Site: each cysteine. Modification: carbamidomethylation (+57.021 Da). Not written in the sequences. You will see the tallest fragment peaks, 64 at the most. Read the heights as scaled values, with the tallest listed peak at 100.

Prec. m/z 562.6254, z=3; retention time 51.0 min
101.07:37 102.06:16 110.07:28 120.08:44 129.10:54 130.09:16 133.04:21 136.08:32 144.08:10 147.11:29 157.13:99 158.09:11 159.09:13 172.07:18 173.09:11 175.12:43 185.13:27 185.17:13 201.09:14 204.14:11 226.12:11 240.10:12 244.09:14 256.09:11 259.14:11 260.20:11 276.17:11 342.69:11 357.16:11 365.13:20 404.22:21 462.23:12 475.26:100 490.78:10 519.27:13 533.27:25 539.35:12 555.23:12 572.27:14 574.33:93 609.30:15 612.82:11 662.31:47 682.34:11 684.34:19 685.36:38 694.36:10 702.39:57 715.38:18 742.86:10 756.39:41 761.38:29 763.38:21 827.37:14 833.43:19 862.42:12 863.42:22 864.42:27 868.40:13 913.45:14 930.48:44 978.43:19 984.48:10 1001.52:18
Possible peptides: {"AIQDKEAPMQVAQTR": "confident"}
PTMs: none
Calculated mass: 1684.8567 Da
Precursor error: -1.4 ppm
Bonds covered: 10 of 14
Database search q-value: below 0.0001
Protein match: Tektin (DPMN_034403, A0A9D4M8L3)
Precursor neutral mass: 1684.854 Da
Ion assignments: Q immonium = 101.07, E immonium = 102.06, a2 = 157.13, y1-NH3 = 158.09, internal EA-CO = 173.09, y1 = 175.12, b2 = 185.13, internal EA = 201.09, internal QD = 244.09, y2-NH3 = 259.14, y2 = 276.17, y6-H2O(2+) = 342.69, internal PMQ = 357.16, y3 = 404.22, y4 = 475.26, y5 = 574.33, b6 = 685.36, y6 = 702.39, y13-NH3(2+) = 742.86, b7 = 756.39, y7 = 833.43, y8-NH3 = 913.45, y8 = 930.48, b9 = 984.48, y9 = 1001.52

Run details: The specimen is from Dreissena rostriformis bugensis. Digestive gland lysed in urea/thiourea/CHAPS buffer, sonicated, reduced, alkylated and trypsin-digested in solution; nano-LC on PepMap C18 (50 cm) with 170 min gradient; Q Exactive HF-X data-dependent acquisition, top 15. Sample conditions: material: digestive gland. The proteins underwent trypsin digestion. Data were collected on Q Exactive HF-X.